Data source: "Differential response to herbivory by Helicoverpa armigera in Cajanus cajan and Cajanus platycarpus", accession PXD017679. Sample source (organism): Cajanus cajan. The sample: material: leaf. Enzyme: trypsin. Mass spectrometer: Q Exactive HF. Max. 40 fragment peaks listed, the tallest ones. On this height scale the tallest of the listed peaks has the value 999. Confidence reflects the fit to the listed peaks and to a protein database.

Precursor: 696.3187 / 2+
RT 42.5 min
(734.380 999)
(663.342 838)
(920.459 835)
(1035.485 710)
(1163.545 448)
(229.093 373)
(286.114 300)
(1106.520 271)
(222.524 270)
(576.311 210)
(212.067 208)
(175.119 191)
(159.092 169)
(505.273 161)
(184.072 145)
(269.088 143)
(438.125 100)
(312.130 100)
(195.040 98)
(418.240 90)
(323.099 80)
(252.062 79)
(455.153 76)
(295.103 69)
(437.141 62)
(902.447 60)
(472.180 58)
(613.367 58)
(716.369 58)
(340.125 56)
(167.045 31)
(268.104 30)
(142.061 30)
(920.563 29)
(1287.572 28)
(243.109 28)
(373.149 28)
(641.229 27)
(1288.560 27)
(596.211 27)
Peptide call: NNGADWASASGSVR - 0.99
Modifications: none; Monoisotopic mass: 1390.6226 Da; Precursor error: +0.2 ppm; Species: Cajanus cajan
Fragment annotation: {"734.380": "y8", "663.342": "y7", "920.459": "y9", "1035.485": "y10", "1163.545": "y12", "229.093": "b2", "286.114": "b3", "1106.520": "y11", "576.311": "y6", "212.067": "b2-17", "175.119": "y1", "159.092": "W immonium", "505.273": "y5", "269.088": "b3-17", "418.240": "y4", "455.153": "b5-17", "902.447": "y9-18", "472.180": "b5", "716.369": "y8-18", "340.125": "b4-17", "268.104": "b3-18", "243.109": "int(NGA)", "373.149": "int(ADW)", "641.229": "b6-17"}